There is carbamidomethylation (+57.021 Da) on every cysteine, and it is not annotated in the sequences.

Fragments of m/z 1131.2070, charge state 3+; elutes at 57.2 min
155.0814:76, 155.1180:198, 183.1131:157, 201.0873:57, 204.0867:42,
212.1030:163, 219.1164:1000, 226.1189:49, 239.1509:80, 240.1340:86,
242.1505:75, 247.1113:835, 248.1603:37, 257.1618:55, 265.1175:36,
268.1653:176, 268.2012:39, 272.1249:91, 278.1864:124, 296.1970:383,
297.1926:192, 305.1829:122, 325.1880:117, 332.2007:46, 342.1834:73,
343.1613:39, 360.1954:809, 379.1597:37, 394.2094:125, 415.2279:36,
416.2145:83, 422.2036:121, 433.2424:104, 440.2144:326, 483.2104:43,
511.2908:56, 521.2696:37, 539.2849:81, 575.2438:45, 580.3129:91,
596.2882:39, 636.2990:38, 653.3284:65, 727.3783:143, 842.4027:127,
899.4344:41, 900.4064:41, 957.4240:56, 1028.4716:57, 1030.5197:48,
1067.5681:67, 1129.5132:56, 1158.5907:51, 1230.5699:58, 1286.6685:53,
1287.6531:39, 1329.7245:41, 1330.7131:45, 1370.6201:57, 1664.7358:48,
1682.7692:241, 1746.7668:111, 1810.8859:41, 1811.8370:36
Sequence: M[Oxidation]VIPGGIDVNTYLQKPSQGM[Oxidation]TTADDFFQGTK
Confidence in the match: highly likely
Not ruled out: n/a
Modified residues: oxidation on M1 and oxidation on M20; Formula: C148H231N37O50S2; Theoretical neutral mass: 3390.6112 Da; Error: -3.5 ppm; Source protein: Amidohydrolase-related domain-containing protein (CRMP1, A0ABI7Y6J8); Neutral mass: 3390.599 Da; Stretches of unproven order: M1-V2, P4-K15, P16-M20, T30-K31
Peak labels: 219.1164 a2 | 247.1113 b2 | 360.1954 b3 | 296.1970 b3-CH4SO | 440.2144 internal PGGID | 1682.7692 y16-CH4SO | 268.1653 internal IPG | 212.1030 internal PGG | 183.1131 b2-CH4SO | 727.3783 y6 | 842.4027 y7 | 305.1829 y3 | 325.1880 internal IPGG | 1746.7668 y16 | 433.2424 y4 | 580.3129 y5 | 416.2145 y4-NH3 | 539.2849 internal PGGIDV | 155.0814 internal PG | 242.1505 internal LQ | 342.1834 b3-H2O | 1230.5699 y11 | 1028.4716 y9 | 1370.6201 y13-CH4SO | 957.4240 y8 | 1129.5132 y10 | 257.1618 internal QK | 332.2007 a3 | 343.1613 internal GGID | 248.1603 y2 | 379.1597 internal NTY | 415.2279 y4-H2O | 265.1175 internal TY

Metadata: In terms of species, the sample is from Felis catus. The peptides come from proteins digested with trypsin. Tandem mass spectra were obtained on Q Exactive HF by means of HCD fragmentation.